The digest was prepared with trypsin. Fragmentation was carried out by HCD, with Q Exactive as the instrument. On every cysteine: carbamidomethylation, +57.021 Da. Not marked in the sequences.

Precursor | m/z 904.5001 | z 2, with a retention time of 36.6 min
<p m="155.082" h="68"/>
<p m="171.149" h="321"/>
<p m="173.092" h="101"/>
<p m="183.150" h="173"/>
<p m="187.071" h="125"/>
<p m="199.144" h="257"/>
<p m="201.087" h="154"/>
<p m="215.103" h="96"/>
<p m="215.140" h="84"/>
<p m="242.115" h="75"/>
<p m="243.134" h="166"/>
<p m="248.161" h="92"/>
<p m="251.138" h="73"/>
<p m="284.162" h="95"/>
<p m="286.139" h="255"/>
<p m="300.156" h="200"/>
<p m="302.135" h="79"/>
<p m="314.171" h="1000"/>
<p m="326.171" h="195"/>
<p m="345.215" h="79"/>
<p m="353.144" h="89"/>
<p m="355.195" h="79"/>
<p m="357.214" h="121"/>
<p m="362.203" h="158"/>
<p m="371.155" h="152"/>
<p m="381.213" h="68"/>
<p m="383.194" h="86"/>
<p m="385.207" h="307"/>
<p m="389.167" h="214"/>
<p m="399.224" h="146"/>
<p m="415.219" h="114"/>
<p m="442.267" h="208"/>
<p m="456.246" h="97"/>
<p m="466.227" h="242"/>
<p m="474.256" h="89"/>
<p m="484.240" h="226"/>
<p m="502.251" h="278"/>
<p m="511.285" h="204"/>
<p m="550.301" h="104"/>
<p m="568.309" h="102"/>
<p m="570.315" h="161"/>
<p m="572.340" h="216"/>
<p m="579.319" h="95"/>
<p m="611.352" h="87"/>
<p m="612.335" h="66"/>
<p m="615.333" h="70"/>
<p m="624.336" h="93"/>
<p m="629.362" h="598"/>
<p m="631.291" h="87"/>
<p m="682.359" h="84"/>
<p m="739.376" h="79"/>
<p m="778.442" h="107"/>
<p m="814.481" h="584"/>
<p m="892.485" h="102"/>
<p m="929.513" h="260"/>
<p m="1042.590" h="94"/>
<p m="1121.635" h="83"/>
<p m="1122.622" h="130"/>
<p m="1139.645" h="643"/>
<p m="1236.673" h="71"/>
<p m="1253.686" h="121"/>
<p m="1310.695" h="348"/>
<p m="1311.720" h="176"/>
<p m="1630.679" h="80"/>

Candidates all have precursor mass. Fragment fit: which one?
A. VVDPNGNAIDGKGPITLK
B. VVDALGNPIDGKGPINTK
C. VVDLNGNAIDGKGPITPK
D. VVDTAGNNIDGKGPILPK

B, namely VVDALGNPIDGKGPINTK. Matches (b and y ions) = 2 for A, 14 for B, 3 for C and 3 for D.

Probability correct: 0.99
Ions assigned:
155.082,int. GP
171.149,a2
187.071,int. DA
199.144,b2
215.103,int. VD
248.161,y2
286.139,int. VDA
300.156,int. DAL
314.171,b3
326.171,int. PID
357.214,a4
362.203,y3
383.194,int. PIDG
385.207,b4
399.224,int. VDAL
456.246,y9-H2O(2+)
511.285,int. PIDGK
568.309,int. PIDGKG
572.340,y5
611.352,y6-H2O
612.335,y6-NH3
629.362,y6
814.481,y8
929.513,y9
1042.590,y10
1121.635,y11-H2O
1122.622,y11-NH3
1139.645,y11
1236.673,b13
1253.686,y12
1310.695,y13